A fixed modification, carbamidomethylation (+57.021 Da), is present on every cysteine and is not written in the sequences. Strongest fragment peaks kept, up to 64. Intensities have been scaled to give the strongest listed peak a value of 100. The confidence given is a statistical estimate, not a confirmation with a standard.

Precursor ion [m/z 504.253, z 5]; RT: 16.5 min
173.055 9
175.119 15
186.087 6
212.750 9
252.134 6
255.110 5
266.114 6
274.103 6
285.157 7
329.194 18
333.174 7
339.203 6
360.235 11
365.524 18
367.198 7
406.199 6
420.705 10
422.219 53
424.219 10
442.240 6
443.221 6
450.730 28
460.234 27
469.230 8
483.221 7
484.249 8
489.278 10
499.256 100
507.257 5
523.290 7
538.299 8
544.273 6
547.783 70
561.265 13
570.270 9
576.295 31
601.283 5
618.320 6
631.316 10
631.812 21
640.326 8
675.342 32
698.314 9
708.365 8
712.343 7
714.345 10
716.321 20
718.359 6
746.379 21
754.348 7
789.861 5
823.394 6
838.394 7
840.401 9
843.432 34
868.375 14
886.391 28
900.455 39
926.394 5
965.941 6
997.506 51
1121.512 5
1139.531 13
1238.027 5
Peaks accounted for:
175.119 → y1+
360.235 → y3+
489.278 → y4+
618.320 → y5+
675.342 → y6+
746.379 → y7+
843.432 → y8+
422.219 → y8++
900.455 → y9+
450.730 → y9++
997.506 → y10+
499.256 → y10++
333.174 → y10+++
547.783 → y11++
365.524 → y11+++
576.295 → y12++
640.326 → y13++
173.055 → b2+
274.103 → b3+
716.321 → b8+
886.391 → b10+
1139.531 → b13+
570.270 → b13++
712.343 → b16++
631.316 → y13-H2O++
631.812 → y13-NH3++
698.314 → b8-H2O+
868.375 → b10-H2O+
483.221 → b11-H2O++
1121.512 → b13-H2O+
561.265 → b13-H2O++
186.087 → int. QG
252.134 → int. GPP
285.157 → int. GVQ
367.198 → int. P[Oxidation]GPV
424.219 → int. P[Oxidation]GPVG
523.290 → int. P[Oxidation]GPVGV
538.299 → int. PVGVQG
Match: GDTGAKGEP[Oxidation]GPVGVQGPPGPAGEEGKR
Confidence in the match: 75%
Not ruled out: -

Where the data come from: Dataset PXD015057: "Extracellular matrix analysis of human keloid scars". This one is from Homo sapiens. De-epithelialized dermis sequentially extracted with 0.5 M NaCl, 0.08% SDS (not analysed) and 4 M GuHCl; deglycosylation in O18-water, reduction, alkylation, acetone precipitation, trypsin digestion, C18 cleanup; nanoLC Q Exactive Plus DDA top-15, label-free. Recorded for this sample: material: dermis (de-epithelialized skin); extract: 4 M guanidine hydrochloride (integral ECM fraction). The peptides result from digestion with trypsin.